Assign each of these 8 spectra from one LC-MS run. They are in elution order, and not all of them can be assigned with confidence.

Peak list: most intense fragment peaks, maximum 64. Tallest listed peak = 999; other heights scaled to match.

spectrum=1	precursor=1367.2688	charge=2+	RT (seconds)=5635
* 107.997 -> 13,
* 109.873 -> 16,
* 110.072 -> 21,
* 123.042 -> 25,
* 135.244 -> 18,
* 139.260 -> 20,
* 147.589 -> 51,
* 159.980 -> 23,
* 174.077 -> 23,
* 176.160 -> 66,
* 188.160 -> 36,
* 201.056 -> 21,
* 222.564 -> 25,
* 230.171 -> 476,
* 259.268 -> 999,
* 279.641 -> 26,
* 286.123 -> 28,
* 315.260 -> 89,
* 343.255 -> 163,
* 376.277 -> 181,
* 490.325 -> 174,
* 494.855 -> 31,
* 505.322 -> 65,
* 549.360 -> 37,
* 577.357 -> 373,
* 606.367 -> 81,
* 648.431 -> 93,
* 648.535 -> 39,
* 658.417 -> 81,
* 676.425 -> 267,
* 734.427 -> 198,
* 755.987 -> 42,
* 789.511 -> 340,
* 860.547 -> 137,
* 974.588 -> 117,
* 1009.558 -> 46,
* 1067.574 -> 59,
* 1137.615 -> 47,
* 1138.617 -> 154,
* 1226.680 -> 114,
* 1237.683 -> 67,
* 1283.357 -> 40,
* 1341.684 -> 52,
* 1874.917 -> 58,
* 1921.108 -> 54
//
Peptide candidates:
1) [TMT6plex]-LFSVLANHDAVVVAGFQGATEK[TMT6plex] isolated at M+2: secure
Matched peaks: 376.277 y1 | 505.322 y2 | 606.367 y3 | 734.427 y5 | 1009.558 y7 | 1137.615 y9 | 343.255 b1 | 490.325 b2 | 577.357 b3 | 676.425 b4 | 789.511 b5 | 860.547 b6 | 974.588 b7 | 1226.680 b9 | 658.417 b4-H2O | 315.260 a1 | 549.360 a3 | 648.431 a4 | 110.072 H immonium | 230.171 intact tag | 1138.617 y9 13C

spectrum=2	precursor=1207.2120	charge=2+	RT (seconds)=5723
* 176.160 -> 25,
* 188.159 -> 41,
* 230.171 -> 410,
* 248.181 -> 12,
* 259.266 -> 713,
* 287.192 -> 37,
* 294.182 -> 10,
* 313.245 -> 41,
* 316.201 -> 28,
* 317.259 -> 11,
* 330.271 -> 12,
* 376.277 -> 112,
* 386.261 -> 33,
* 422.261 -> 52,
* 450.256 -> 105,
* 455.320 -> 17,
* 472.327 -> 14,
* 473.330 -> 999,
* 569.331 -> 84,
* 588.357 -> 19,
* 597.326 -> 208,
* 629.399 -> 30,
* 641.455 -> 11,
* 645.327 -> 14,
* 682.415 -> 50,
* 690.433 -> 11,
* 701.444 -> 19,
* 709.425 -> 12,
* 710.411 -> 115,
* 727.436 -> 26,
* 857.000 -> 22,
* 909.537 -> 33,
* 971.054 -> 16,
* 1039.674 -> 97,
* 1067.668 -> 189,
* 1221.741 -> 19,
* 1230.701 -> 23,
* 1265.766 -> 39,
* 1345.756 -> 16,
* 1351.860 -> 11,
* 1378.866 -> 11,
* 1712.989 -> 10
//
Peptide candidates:
1) [TMT6plex]-GYFIK[TMT6plex]PTIFADLDPK[TMT6plex] isolated at M+1: secure
Matched peaks: 376.277 y1 | 473.330 y2 | 588.357 y3 | 701.444 y4 | 1345.756 y10 | 287.192 b1 | 450.256 b2 | 597.326 b3 | 710.411 b4 | 1067.668 b5 | 1265.766 b7 | 1378.866 b8 | 455.320 y2-H2O | 1230.701 y9-H2O | 422.261 a2 | 569.331 a3 | 682.415 a4 | 1039.674 a5 | 645.327 PTIFAD internal | 230.171 intact tag

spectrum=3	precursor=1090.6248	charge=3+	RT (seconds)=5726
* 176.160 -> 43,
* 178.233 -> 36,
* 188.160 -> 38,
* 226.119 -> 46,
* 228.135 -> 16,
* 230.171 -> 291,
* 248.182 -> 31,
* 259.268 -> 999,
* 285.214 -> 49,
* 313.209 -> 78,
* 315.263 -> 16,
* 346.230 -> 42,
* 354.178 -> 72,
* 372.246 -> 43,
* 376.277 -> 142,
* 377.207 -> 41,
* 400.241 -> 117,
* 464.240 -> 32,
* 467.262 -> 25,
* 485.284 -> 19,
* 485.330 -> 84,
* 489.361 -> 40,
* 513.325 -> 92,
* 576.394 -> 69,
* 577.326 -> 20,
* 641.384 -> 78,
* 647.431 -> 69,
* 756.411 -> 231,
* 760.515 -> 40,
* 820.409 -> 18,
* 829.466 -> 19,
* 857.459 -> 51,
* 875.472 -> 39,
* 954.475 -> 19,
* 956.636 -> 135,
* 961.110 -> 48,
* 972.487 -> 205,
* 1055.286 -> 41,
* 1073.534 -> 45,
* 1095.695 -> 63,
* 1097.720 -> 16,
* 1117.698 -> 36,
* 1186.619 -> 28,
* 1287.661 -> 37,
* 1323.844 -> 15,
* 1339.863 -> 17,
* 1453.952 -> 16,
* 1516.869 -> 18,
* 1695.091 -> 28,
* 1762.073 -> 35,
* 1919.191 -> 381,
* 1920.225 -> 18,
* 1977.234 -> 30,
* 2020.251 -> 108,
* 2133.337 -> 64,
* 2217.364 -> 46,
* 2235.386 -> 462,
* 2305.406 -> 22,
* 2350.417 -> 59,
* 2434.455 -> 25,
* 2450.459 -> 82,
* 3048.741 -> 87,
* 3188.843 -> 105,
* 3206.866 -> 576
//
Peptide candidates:
1) [TMT6plex]-M[Oxidation]SIQDTN[Deamidated]TITPQQLINIRPVIASIK[TMT6plex]: favoured
2) [TMT6plex]-M[Oxidation]SIQDTNTITPQQLINIRPVIASIK[TMT6plex] isolated at M+1: outside chance
Matched peaks (best match): 376.277 y1 | 489.361 y2 | 576.394 y3 | 647.431 y4 | 760.515 y5 | 956.636 y7 | 1339.863 y10 | 1919.191 y15 | 2020.251 y16 | 2133.337 y17 | 1117.698 y18^2 | 2450.459 y20 | 377.207 b1 | 464.240 b2 | 577.326 b3 | 820.409 b5 | 372.246 y5-NH3^2 | 2217.364 y18-NH3 | 400.241 b2-CH4SO | 513.325 b3-CH4SO | 641.384 b4-CH4SO | 756.411 b5-CH4SO | 857.459 b6-CH4SO | 972.487 b7-CH4SO | 1073.534 b8-CH4SO | 1186.619 b9-CH4SO | 1287.661 b10-CH4SO | 354.178 PQQ internal | 467.262 PQQL internal | 230.171 intact tag

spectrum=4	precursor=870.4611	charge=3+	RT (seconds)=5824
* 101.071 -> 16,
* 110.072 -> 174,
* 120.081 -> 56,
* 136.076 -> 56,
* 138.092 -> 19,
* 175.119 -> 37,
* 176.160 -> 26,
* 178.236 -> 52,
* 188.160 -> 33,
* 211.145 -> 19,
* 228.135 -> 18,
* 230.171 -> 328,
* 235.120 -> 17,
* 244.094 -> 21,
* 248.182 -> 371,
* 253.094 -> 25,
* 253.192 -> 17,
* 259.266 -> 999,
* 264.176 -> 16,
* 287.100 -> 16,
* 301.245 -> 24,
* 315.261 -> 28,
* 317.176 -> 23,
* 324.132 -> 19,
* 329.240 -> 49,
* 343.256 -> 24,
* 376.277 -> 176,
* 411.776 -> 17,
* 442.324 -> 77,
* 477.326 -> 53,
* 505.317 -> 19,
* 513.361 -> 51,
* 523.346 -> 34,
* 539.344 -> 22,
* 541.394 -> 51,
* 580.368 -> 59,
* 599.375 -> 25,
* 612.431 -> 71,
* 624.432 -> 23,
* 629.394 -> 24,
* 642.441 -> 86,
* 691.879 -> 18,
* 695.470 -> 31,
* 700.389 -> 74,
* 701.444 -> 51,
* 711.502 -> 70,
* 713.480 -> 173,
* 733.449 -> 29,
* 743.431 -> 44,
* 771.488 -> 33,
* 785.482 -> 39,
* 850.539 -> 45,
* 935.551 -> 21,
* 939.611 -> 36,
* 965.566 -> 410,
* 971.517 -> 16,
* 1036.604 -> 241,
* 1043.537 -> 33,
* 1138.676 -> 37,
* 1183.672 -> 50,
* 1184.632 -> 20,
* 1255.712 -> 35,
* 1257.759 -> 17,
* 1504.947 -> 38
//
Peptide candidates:
1) [TMT6plex]-VLVTAHDAFAYFGNEYGFK[TMT6plex] isolated at M+2: secure
Matched peaks: 376.277 y1 | 523.346 y2 | 580.368 y3 | 743.431 y4 | 1043.537 y7 | 329.240 b1 | 442.324 b2 | 541.394 b3 | 642.441 b4 | 713.480 b5 | 850.539 b6 | 965.566 b7 | 1036.604 b8 | 1183.672 b9 | 624.432 b4-H2O | 695.470 b5-H2O | 700.389 b11-H2O^2 | 301.245 a1 | 244.094 NE internal | 253.094 HD internal | 324.132 AHD internal | 110.072 H immonium | 120.081 F immonium | 136.076 Y immonium | 230.171 intact tag

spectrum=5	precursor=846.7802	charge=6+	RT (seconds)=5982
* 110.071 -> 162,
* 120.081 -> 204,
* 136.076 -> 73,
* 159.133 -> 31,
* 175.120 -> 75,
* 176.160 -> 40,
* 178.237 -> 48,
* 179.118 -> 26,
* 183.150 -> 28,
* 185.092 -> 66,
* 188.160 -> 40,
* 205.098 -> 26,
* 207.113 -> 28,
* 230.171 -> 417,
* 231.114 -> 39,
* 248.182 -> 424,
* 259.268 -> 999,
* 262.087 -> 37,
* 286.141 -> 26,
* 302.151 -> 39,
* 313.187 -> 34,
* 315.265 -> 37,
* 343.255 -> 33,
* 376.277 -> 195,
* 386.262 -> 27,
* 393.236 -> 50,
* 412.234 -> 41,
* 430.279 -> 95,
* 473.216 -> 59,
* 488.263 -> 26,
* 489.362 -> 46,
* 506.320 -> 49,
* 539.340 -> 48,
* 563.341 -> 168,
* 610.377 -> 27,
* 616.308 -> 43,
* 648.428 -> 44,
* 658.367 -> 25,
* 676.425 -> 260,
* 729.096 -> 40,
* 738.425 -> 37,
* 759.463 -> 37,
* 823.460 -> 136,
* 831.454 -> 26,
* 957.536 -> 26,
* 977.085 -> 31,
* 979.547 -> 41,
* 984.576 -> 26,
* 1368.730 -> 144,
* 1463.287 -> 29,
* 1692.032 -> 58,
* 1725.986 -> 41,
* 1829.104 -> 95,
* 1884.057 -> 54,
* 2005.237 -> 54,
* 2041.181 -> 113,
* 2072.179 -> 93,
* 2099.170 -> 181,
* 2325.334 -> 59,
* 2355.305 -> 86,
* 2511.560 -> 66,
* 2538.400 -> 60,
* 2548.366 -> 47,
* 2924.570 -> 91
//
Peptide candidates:
1) [TMT6plex]-YIGIM[Oxidation]MNFFGVPSFEGIFVEGHNAEPDK[TMT6plex]AQQIK[TMT6plex]EDAIAR isolated at M+3: probable
Matched peaks: 175.120 y1 | 430.279 y4 | 1829.104 y12 | 610.377 y12^3 | 2041.181 y14 | 2355.305 y17 | 831.454 y18^3 | 2924.570 y22 | 393.236 b1 | 506.320 b2 | 563.341 b3 | 676.425 b4 | 823.460 b5 | 759.463 b5-CH4SO | 648.428 a4 | 286.141 VEG internal | 110.071 H immonium | 120.081 F immonium | 136.076 Y immonium | 230.171 intact tag

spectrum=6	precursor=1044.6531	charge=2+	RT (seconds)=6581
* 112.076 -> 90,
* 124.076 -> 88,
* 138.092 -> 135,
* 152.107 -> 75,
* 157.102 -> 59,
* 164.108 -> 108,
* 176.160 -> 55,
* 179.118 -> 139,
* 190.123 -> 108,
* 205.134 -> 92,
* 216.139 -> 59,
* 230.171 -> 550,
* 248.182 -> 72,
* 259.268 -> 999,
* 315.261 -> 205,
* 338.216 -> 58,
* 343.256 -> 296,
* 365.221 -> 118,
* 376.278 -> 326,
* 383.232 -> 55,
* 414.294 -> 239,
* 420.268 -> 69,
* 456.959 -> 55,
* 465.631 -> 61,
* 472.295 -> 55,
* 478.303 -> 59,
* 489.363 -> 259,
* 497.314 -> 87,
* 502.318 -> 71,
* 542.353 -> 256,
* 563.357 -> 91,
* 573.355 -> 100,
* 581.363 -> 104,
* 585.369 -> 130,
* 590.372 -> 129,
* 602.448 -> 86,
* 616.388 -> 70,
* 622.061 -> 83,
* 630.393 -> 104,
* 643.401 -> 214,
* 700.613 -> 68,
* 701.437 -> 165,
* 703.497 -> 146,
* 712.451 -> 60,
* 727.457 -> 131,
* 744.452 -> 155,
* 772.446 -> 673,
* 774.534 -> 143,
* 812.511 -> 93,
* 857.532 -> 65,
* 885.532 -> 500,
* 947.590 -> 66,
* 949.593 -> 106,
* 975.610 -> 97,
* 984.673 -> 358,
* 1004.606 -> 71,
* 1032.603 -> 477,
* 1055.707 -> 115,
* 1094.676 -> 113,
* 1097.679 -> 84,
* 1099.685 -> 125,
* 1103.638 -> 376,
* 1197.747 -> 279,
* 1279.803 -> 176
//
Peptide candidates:
1) [TMT6plex]-IAQTELFAPIATIIK[TMT6plex] isolated at M+1: secure
Matched peaks: 376.278 y1 | 489.363 y2 | 602.448 y3 | 703.497 y4 | 774.534 y5 | 984.673 y7 | 1055.707 y8 | 343.256 b1 | 414.294 b2 | 542.353 b3 | 643.401 b4 | 772.446 b5 | 885.532 b6 | 1032.603 b7 | 1103.638 b8 | 315.261 a1 | 744.452 a5 | 857.532 a6 | 1004.606 a7 | 383.232 PIAT internal | 230.171 intact tag

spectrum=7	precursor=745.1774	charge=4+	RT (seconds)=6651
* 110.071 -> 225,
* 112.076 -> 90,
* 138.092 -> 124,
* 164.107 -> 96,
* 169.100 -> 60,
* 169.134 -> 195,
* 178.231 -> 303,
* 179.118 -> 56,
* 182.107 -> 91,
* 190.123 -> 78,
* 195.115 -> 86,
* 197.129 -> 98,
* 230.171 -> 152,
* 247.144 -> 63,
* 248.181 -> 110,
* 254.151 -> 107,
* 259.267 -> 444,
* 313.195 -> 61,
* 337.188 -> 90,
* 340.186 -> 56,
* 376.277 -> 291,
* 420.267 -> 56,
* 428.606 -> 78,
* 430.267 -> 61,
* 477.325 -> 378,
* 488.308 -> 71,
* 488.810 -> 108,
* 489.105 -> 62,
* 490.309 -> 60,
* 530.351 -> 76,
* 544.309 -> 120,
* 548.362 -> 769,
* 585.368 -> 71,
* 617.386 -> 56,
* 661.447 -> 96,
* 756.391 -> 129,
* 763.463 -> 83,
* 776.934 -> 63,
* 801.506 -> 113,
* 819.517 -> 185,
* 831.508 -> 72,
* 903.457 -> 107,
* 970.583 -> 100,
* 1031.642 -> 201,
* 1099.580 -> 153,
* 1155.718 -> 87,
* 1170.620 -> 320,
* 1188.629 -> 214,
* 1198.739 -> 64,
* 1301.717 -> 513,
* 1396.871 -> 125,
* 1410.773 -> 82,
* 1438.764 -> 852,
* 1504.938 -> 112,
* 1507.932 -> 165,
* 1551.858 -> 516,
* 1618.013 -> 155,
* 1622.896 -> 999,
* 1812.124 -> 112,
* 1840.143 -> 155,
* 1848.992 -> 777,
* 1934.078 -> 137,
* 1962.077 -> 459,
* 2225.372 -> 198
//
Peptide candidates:
1) [TMT6plex]-WQPDFITALHIAPELPVGTIATK[TMT6plex] isolated at M+1: secure
Matched peaks: 376.277 y1 | 477.325 y2 | 548.362 y3 | 661.447 y4 | 819.517 y6 | 544.309 b2 | 756.391 b4 | 903.457 b5 | 1188.629 b8 | 1301.717 b9 | 1438.764 b10 | 1551.858 b11 | 1622.896 b12 | 1848.992 b14 | 1962.077 b15 | 530.351 y3-H2O | 801.506 y6-H2O | 1099.580 b7-H2O | 1170.620 b8-H2O | 1410.773 a10 | 1934.078 a15 | 169.100 AP internal | 169.134 PV-CO internal | 197.129 PV internal | 254.151 PVG internal | 340.186 PEL internal | 110.071 H immonium | 230.171 intact tag

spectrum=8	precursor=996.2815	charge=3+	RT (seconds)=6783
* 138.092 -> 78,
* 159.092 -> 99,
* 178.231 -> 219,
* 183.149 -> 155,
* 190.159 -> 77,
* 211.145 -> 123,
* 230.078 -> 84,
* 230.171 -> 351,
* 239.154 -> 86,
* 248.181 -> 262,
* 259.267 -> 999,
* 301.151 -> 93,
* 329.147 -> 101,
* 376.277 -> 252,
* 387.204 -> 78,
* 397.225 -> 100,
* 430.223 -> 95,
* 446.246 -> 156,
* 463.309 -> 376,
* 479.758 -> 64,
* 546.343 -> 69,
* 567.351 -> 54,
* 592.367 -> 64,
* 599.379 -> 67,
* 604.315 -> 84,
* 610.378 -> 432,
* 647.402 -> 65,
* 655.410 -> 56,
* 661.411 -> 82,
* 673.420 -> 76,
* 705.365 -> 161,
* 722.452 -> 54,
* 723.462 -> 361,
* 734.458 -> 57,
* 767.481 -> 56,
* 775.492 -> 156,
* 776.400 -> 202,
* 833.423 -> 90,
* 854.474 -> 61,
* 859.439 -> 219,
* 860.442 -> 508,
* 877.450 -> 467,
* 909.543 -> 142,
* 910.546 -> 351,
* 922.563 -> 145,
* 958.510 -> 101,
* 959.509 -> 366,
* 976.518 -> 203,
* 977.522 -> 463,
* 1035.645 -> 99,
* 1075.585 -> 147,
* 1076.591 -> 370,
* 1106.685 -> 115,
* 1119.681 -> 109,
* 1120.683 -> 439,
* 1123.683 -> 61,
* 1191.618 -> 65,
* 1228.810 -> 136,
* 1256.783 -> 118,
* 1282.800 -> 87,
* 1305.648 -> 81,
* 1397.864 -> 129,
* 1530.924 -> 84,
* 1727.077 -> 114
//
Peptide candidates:
1) [TMT6plex]-LVIYGFLAPVVNELPIEGVK[TMT6plex]K[TMT6plex] isolated at M+1: uncertain
2) [TMT6plex]-LVIYGFLAPVVN[Deamidated]ELPIEGVK[TMT6plex]K[TMT6plex]: outside chance
Matched peaks (best match): 376.277 y1 | 1228.810 y7 | 775.492 b5 | 922.563 b6 | 1035.645 b7 | 1106.685 b8 | 230.171 intact tag

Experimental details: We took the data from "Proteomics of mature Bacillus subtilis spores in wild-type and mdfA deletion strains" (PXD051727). Taxonomy: Bacillus subtilis PY79. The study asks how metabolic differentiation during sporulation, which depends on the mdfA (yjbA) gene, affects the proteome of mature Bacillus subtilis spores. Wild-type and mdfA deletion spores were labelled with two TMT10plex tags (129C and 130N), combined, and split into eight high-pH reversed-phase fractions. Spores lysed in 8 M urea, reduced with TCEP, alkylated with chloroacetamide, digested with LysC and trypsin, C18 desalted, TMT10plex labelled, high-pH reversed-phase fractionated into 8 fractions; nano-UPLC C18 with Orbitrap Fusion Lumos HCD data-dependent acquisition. Experimental condition: strain: PY79; material: mature spores; extract: high pH reversed-phase peptide fraction; fraction: 7. Proteins were proteolysed with trypsin.